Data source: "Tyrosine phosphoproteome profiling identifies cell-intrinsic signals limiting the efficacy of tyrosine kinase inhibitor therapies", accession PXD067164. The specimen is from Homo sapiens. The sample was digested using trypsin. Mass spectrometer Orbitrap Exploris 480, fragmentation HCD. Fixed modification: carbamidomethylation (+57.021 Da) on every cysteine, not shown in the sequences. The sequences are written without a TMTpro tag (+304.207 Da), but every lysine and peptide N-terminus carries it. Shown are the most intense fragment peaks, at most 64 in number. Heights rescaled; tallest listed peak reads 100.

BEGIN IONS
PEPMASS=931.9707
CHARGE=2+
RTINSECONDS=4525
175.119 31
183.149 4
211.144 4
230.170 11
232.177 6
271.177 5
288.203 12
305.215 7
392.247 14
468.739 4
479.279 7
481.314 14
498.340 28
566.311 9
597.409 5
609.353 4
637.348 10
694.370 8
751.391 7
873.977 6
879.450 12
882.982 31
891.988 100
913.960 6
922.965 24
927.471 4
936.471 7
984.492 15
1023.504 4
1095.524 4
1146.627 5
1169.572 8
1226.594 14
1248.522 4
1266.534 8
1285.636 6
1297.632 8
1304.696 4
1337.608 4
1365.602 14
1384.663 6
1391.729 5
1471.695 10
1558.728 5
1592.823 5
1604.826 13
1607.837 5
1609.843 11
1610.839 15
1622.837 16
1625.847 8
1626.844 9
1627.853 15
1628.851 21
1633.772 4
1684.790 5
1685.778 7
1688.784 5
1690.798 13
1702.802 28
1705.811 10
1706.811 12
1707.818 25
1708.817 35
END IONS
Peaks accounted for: 175.119 (y1), 882.982 (precursor-H3PO4²⁺), 498.340 (y4), 922.965 (precursor-H2O²⁺), 984.492 (y8), 1226.594 (y11), 1365.602 (b11), 392.247 (b1), 481.314 (y4-NH3), 879.450 (b7), 288.203 (y2), 1471.695 (y14), 637.348 (b4), 566.311 (b3), 1266.534 (b10), 694.370 (b5), 1297.632 (y12), 1169.572 (y10), 751.391 (b6), 305.215 (tag ion), 479.279 (b2), 936.471 (b8), 1384.663 (y13), 597.409 (y5), 271.177 (y2-NH3), 1023.504 (b9), 1337.608 (a11), 927.471 (y7), 211.144 (internal PL), 1095.524 (y9-NH3), 1248.522 (b10-H2O), 183.149 (internal PL-CO), 609.353 (a4)
Suggested sequence: SSSAGGQGSY(ph)VPLLR (confident)
Elemental formula: C71[13C]7H129N20[15N]2O28P
Error: +0.5 ppm
Matched intensity: 45%
Backbone bonds with an ion: 13 of 14
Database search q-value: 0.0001
From protein: Lipolysis-stimulated lipoprotein receptor (LSR, Q86X29)
Residues: 363-377
Taxon: Homo sapiens
Measured neutral mass: 1861.927 Da
Order taken from the database: P12-L13